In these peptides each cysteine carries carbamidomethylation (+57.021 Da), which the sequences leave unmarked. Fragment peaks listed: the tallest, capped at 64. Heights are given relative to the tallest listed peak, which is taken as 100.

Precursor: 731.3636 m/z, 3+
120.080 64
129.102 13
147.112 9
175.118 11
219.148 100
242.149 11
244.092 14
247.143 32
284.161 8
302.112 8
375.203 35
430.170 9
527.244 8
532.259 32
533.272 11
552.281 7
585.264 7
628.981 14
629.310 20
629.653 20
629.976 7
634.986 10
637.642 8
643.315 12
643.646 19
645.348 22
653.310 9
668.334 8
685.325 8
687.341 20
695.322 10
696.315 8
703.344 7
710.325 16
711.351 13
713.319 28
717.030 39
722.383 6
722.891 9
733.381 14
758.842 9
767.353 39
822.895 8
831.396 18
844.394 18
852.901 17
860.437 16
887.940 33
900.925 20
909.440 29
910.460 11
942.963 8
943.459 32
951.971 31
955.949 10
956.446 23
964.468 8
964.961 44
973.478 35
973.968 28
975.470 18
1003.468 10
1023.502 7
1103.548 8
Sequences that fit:
1. FVQLK(carb)NNSDKDQSLGNWR (probable, 90%)
Mods: carbamylation on K5; Chemical formula: C94H146N30O31; Monoisotopic mass: 2191.0770 Da; Backbone bonds with an ion: 12 of 17; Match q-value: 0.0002; Protein match: Lamin-B2 (LMNB2, Q03252); Taxon: Homo sapiens; Neutral mass: 2191.069 Da; Residues the ladder does not order: F1-V2, S8-D9, Q12-S13, G15-W17
Peaks accounted for: 120.080 immonium F; 175.118 y1; 219.148 a2; 242.149 int(QL); 244.092 int(DQ); 247.143 b2; 375.203 b3; 532.259 y4; 552.281 y9 2+; 645.348 y5; 653.310 y11 2+; 710.325 y12 2+; 758.842 y13-NH3 2+; 767.353 y13 2+; 844.394 y14-NH3 2+; 852.901 y14 2+; 860.437 y7; 900.925 y15-NH3 2+; 909.440 y15 2+; 964.468 y16-H2O 2+; 964.961 y16-NH3 2+; 973.478 y16 2+; 975.470 y8; 1103.548 y9

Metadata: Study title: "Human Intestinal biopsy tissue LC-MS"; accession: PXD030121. Species: Homo sapiens. Digestion: trypsin. Instrument: Orbitrap Exploris 480; fragmentation: HCD.